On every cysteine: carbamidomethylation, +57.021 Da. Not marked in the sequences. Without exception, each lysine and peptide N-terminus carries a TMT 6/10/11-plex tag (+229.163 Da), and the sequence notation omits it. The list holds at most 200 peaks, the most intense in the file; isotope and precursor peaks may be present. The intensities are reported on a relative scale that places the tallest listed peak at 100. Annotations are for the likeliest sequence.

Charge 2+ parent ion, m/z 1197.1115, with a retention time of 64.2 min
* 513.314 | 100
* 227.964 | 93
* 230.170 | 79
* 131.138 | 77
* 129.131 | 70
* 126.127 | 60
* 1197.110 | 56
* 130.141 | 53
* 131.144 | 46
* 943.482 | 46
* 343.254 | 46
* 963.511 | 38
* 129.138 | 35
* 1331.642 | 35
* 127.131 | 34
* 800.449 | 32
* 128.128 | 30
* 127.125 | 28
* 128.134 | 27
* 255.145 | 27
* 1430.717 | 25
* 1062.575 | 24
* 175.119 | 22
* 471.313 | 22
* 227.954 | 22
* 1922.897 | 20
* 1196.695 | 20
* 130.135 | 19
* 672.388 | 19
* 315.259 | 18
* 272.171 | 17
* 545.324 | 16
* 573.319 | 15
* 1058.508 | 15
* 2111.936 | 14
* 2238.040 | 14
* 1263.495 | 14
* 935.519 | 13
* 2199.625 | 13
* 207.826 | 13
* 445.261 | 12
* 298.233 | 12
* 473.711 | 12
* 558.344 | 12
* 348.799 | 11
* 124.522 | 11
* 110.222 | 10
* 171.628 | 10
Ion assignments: y1 (175.119); y2 (272.171); y4 (513.314); y8 (943.482); y9 (1058.508); y12 (1331.642); y13 (1430.717); y17 (1922.897); b1 (343.254); b2 (471.313); b3 (558.344); b4 (672.388); b5 (800.449); b6 (963.511); b7 (1062.575); y2-NH3 (255.145); a1 (315.259); a6 (935.519); prec(2+) (1197.110); cleaved tag (230.170); tag reporter (126.127); tag reporter (127.125); tag reporter (127.131); tag reporter (128.128); tag reporter (128.134); tag reporter (129.131); tag reporter (129.138); tag reporter (130.135); tag reporter (130.141); tag reporter (131.138); tag reporter (131.144)
Hits: {"LQSNQYVTATDSEVDQIPR": 0.99}
Molecular formula: C99[13C]4H166N27[15N]O37 | Precursor mass error: +0.5 ppm | Explained intensity: 79% | Backbone bonds with an ion: 12 of 18 | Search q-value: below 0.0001 | Measured neutral mass: 2392.208 Da | Order taken from the database: T8-T10, S12-D15, Q16-I17

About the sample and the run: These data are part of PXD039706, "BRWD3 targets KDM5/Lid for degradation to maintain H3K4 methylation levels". Source species: Drosophila melanogaster. The sample: material: embryos; time: 18-24 h after egg laying; extract: anti-HA immunoprecipitation; mixed conditions: BRWD3-HA IP and Oregon-R control IP, 3 replicates each. Protein digestion was performed with trypsin. Instrument: Orbitrap Fusion, HCD.